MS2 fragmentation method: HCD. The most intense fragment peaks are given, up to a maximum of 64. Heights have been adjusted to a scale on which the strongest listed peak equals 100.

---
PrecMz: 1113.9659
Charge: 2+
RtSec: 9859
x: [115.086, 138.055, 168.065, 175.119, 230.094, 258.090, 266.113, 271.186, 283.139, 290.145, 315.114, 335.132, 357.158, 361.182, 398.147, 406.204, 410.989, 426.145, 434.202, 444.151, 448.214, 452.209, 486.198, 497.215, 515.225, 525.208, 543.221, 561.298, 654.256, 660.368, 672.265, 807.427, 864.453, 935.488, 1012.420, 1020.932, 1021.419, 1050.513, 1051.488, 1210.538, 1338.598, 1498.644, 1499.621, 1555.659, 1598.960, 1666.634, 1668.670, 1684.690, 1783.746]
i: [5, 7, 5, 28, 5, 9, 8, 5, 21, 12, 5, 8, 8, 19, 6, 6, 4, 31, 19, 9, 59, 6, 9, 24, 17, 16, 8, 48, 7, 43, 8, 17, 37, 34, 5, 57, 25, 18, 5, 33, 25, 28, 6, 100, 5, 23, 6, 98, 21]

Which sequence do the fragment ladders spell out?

The precursor has m/z 1113.9659 and charge 2+, which gives a neutral mass of 2225.917 Da.

y-ion ladder, read starting at the C-terminus, from H2O plus a proton (19.018):
y1 175.119: +156.101 = R
y2 290.145: +115.026 = D
y3 361.182: +71.037 = A
y4 448.214: +87.032 = S
y5 561.298: +113.084 = L/I
y6 660.368: +99.070 = V
y7 807.427: +147.059 = F
y8 864.453: +57.026 = G
y9 935.488: +71.035 = A
y10 1050.513: +115.025 = D
y11 1210.538: +160.025 = C(+57.02)
y12 1338.598: +128.060 = Q
y13 1498.644: +160.046 = C(+57.02)
y14 1555.659: +57.015 = G
y15 1684.690: +129.031 = E
y16 1783.746: +99.056 = V
Whole peptide (MH+) minus the last y ion: 443.18 = unidentified residues

b ladder (N-terminus first), start = proton (1.007):
b ion 444.151: +443.144 = unidentified residues
b ion 543.221: +99.070 = V
b ion 672.265: +129.044 = E
b ion 1666.634: +994.369 = unidentified residues

Result: [443.144 Da]VEGC[+57.0215]QC[+57.0215]DAGFVLSADR, incomplete where a mass is shown. I and L are not distinguished.

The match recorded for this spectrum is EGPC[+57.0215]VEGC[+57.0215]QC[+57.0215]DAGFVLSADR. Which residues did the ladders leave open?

443.144 = EGPC[+57.0215] (calculated 443.147)
Total: 2225.914 Da calculated, 2225.917 Da from the precursor.

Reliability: 99%
Matched peaks: y1 175.119; internal PC[+57.0215]-CO 230.094; internal PC[+57.0215] 258.090; b3-H2O 266.113; y2 290.145; internal GPC[+57.0215] 315.114; internal PC[+57.0215]V 357.158; y3 361.182; b4-H2O 426.145; b4 444.151; y4 448.214; internal PC[+57.0215]VE 486.198; a5 515.225; b5-H2O 525.208; b5 543.221; y5 561.298; b6-H2O 654.256; y6 660.368; b6 672.265; y7 807.427; y8 864.453; y9 935.488; y18-NH3++ 1012.420; y18++ 1020.932; y10 1050.513; y11 1210.538; y12 1338.598; y13 1498.644; y14 1555.659; b15 1666.634; y15 1684.690; y16 1783.746